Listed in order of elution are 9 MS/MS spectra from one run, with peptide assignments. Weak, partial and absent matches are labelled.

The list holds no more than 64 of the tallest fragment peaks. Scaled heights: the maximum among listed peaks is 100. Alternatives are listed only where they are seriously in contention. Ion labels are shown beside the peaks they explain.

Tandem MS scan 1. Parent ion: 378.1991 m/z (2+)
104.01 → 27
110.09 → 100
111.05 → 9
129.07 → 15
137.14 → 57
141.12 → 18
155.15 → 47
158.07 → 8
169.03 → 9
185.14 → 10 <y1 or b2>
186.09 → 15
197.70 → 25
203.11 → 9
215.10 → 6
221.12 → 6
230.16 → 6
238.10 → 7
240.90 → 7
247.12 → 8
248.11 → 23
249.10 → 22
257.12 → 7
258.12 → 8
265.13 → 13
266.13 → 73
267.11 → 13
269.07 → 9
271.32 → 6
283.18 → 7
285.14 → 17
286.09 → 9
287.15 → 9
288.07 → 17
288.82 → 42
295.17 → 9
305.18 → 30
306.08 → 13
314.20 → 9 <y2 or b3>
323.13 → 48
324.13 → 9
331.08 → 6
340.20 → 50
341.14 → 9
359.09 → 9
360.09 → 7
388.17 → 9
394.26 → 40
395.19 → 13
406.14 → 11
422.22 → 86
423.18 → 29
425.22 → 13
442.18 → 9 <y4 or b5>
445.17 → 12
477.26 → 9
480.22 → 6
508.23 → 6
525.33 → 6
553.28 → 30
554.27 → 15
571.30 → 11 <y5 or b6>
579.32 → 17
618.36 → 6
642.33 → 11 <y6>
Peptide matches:
  LAEGAER[Label:13C(6)15N(4)]: 80%
  another sequence or form: 20%

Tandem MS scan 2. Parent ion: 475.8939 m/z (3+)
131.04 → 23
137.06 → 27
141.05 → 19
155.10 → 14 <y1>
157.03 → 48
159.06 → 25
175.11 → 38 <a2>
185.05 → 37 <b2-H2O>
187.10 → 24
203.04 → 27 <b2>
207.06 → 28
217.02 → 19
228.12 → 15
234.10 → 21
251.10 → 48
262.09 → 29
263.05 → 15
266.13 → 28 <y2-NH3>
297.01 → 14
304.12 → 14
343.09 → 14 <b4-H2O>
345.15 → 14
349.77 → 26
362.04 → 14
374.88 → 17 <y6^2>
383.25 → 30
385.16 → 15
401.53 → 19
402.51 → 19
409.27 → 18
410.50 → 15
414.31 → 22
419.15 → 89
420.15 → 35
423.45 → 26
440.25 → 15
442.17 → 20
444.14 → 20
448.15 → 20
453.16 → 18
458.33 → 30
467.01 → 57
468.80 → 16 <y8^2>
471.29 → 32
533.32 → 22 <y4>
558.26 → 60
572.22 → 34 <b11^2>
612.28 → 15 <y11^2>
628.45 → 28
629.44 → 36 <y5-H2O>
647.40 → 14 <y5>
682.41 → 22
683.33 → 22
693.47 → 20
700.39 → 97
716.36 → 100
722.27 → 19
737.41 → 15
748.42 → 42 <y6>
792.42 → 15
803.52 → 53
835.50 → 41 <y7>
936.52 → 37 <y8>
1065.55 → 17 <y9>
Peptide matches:
  SDGTETSTNLHQK[Label:13C(6)15N(2)]: 99%

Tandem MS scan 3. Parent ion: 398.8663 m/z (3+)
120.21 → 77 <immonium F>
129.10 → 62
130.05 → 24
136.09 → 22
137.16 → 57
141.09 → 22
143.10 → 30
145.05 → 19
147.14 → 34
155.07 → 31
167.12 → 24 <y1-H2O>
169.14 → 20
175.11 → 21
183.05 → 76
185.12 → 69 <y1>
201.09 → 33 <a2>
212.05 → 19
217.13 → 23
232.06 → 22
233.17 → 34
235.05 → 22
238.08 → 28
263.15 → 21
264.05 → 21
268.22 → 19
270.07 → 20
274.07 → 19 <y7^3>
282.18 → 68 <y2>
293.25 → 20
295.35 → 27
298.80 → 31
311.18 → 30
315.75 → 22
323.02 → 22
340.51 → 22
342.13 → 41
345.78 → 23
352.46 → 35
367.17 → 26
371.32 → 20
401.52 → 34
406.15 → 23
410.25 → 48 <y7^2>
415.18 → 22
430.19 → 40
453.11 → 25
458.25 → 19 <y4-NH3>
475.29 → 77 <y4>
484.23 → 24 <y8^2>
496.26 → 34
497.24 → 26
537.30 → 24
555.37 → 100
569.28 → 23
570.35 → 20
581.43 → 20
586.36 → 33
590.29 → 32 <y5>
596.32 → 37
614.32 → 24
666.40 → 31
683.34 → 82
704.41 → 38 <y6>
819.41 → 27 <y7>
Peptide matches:
  EVFDNDGK[Label:13C(6)15N(2)]PR[Label:13C(6)15N(4)]: 99%

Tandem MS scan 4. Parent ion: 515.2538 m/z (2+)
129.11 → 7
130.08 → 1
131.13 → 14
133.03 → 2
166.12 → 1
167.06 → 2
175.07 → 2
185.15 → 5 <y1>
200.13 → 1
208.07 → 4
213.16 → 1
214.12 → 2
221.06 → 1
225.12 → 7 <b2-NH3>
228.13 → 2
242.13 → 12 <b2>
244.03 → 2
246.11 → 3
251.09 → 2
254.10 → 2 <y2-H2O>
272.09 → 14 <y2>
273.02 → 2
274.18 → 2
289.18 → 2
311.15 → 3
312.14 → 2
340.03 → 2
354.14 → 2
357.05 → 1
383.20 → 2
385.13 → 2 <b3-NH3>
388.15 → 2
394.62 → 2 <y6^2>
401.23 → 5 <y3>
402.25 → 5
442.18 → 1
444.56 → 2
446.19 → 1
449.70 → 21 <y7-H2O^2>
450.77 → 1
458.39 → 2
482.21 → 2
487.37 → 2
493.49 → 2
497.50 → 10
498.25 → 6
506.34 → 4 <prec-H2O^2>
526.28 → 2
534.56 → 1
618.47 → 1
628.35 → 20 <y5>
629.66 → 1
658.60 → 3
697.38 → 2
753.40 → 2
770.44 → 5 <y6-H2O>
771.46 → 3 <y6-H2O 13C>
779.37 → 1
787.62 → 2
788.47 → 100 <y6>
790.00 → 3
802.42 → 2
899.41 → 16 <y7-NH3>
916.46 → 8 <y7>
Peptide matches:
  LQC[Carbamidomethyl]LNESR[Label:13C(6)15N(4)]: 99%

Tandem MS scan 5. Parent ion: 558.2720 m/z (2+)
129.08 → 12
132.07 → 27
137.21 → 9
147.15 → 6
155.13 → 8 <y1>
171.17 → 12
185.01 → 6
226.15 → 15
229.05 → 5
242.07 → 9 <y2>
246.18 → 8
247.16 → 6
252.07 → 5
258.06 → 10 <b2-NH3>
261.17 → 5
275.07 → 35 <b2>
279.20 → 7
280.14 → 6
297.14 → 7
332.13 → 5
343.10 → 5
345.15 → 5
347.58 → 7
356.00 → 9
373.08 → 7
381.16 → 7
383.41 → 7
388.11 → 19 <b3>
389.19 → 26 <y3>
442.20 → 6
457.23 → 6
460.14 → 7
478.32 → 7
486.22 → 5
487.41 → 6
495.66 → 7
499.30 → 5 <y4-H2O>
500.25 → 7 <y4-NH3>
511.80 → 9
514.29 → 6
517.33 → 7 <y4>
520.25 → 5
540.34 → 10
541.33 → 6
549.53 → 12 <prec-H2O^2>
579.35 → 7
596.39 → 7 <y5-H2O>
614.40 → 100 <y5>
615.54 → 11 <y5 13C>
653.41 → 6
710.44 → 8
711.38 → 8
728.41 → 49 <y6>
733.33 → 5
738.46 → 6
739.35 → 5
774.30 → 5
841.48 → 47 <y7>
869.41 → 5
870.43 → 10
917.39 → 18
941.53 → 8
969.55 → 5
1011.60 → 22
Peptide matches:
  NC[Carbamidomethyl]LNPQFSK[Label:13C(6)15N(2)]: 99%

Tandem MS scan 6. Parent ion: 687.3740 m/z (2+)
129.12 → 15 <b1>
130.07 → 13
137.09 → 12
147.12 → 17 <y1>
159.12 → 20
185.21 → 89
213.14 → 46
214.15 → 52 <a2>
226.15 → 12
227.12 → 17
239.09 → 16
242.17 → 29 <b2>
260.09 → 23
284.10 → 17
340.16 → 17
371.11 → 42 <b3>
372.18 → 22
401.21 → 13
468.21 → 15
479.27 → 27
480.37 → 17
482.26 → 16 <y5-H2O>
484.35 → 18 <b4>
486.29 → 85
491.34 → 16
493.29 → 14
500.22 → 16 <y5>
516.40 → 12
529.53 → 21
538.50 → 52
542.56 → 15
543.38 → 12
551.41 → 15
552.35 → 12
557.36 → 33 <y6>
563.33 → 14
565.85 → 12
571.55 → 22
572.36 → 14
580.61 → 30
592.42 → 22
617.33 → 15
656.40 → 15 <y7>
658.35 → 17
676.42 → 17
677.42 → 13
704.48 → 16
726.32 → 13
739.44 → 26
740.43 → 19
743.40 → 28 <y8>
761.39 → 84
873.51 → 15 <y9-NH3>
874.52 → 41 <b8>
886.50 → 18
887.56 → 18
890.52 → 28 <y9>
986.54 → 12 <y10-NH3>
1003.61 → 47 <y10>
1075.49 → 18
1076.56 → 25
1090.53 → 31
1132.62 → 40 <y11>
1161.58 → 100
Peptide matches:
  [Carbamidomethyl]-AIELFSVGQGPAK: 65%
  AIE[Carbamidomethyl]LFSVGQGPAK: 5%
  VIASELGSMPELK: 5%
  another sequence or form: 25%

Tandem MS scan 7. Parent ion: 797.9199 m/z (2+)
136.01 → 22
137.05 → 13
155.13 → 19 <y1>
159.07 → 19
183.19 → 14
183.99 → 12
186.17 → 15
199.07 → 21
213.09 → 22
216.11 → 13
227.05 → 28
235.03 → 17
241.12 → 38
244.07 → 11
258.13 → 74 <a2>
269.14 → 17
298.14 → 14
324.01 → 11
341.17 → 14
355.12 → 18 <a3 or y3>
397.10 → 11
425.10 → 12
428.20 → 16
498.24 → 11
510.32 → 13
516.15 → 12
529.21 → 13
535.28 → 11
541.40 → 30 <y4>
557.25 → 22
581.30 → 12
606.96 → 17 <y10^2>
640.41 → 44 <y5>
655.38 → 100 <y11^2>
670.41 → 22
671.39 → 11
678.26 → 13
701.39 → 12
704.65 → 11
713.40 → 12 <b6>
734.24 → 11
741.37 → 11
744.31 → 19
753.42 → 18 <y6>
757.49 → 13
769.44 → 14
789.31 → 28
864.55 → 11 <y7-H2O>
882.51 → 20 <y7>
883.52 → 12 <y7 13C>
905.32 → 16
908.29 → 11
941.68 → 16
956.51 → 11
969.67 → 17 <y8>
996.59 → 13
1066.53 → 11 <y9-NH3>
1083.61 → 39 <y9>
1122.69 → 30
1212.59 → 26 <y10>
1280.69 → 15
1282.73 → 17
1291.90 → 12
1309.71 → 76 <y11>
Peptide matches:
  WVPENSEIVWSIK[Label:13C(6)15N(2)]: 99%

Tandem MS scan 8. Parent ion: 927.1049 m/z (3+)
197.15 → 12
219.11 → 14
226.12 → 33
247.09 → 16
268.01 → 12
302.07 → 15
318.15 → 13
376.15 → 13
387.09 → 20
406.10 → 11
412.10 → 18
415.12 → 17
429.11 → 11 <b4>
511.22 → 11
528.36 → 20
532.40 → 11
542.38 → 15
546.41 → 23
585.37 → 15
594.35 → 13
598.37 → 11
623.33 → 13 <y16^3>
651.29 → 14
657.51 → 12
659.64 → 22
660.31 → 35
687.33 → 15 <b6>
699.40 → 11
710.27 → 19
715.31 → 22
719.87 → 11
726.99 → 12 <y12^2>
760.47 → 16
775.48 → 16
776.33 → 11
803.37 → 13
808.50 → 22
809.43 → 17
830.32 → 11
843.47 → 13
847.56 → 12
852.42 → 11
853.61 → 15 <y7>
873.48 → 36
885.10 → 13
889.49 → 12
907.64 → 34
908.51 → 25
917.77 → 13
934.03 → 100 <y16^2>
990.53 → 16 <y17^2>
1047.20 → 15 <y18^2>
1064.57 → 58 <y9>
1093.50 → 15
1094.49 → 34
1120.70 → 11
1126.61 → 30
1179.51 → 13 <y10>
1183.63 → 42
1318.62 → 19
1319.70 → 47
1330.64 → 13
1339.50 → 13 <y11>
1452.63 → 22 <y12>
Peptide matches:
  GIEEEEILPGFILC[Carbamidomethyl]DPNNLC[Carbamidomethyl]HSGR[Label:13C(6)15N(4)]: 90%

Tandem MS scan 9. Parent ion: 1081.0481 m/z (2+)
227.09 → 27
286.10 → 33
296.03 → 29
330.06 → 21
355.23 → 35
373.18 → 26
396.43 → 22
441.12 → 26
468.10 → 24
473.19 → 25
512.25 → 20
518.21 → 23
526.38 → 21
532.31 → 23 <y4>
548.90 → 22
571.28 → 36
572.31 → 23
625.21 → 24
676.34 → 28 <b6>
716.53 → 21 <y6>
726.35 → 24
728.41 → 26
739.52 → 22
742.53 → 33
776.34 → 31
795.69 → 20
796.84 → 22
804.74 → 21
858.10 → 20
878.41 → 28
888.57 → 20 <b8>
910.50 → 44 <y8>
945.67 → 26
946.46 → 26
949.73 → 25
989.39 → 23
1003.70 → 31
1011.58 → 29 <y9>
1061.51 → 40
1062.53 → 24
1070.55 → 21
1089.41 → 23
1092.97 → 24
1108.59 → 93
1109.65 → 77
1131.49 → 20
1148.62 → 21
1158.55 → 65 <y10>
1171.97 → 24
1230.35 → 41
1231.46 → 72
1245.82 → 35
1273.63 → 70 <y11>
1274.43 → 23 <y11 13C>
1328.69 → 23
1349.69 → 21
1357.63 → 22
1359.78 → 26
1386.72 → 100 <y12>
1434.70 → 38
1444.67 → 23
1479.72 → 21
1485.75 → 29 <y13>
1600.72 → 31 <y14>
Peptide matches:
  FDLGQDVIDFTGHALALYR[Label:13C(6)15N(4)]: 99%

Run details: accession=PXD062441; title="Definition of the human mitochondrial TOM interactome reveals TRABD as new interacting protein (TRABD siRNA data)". Taxon: Homo sapiens. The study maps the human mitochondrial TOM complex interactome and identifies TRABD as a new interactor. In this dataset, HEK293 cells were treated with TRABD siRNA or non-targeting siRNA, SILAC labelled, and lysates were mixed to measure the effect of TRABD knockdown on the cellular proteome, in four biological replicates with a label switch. Sample conditions: strain: HEK293 Flp-In T-REx; material: whole cell lysate; medium: SILAC DMEM high glucose with 10% dialyzed FBS; time: 72 h after siRNA transfection; silac mix: TRABD siRNA versus non-targeting siRNA. Digestion enzyme: trypsin. Peptides were fragmented with HCD and the spectra were recorded on Orbitrap Ascend. Fragment tolerance: 0.5 m/z.